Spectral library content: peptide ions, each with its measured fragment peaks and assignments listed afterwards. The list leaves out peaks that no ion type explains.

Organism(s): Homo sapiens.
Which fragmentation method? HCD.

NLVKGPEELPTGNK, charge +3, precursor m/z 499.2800
129.103=39.0 y1-18
147.114=3.0 y1
155.082=2.3 internal GP
199.109=2.8 internal PT
200.140=43.3 a2
227.104=3.2 internal PE
228.135=12.2 b2
228.171=4.8 internal VK
258.644=33.2 y5^2+
261.157=3.2 y2
318.179=12.0 y3
327.204=5.4 b3
356.145=4.7 internal PEE
370.171=4.9 internal PTGN
413.169=4.1 internal GPEE
419.228=16.4 y4
516.280=100.0 y5
521.268=3.1 y10^2+
585.314=17.2 y11^2+
629.362=4.0 y6
634.851=16.6 y12^2+
867.454=11.2 b8
1041.527=23.9 y10
Chance of being right: 99%

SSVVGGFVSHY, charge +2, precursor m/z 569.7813
110.072=7.0 immonium H
120.081=7.6 immonium F
136.076=2.5 immonium Y
147.077=7.6 a2
157.061=4.0 b2-18
159.113=2.9 internal SV-28
171.149=21.2 internal VV-28
175.072=14.7 b2
187.107=3.6 internal SV
199.144=6.3 internal VV
225.098=11.6 internal SH
256.129=81.8 b3-18
274.140=32.2 b3
301.129=3.4 y2-18
319.140=34.1 y2
345.213=5.6 a4
355.197=2.6 b4-18
361.186=3.6 internal VGGF
373.210=4.3 b4
388.161=3.5 y3-18
406.172=33.9 y3
505.240=11.0 y4
652.310=5.7 y5
709.332=21.0 y6
748.340=7.4 y7-18
766.352=100.0 y7
847.417=4.8 y8-18
865.421=59.8 y8
964.493=9.6 y9
Chance of being right: 99%

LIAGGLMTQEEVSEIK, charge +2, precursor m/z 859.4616
129.103=5.8 y1-18
130.087=6.3 y1-17
147.113=23.8 y1
186.088=7.3 internal AGG
199.181=100.0 a2
227.176=55.4 b2
228.134=18.2 internal GGL
242.151=6.2 internal IAG
260.196=13.8 y2
298.213=8.7 b3
299.173=28.1 internal IAGG
384.260=18.3 a5
412.255=23.3 b5
476.271=21.8 y4
497.344=8.8 a6
525.337=8.1 b6
575.341=13.8 y5
588.282=6.8 y10-18^2+
704.381=13.3 y6
746.370=5.5 y14^2+
833.416=14.7 y7
943.473=6.0 y8-18
944.450=13.2 y8-17
961.482=19.5 y8
1062.535=68.4 y9
1193.573=53.7 y10
1306.654=16.5 y11
1420.701=30.2 y13
1491.748=43.6 y14
Chance of being right: 99%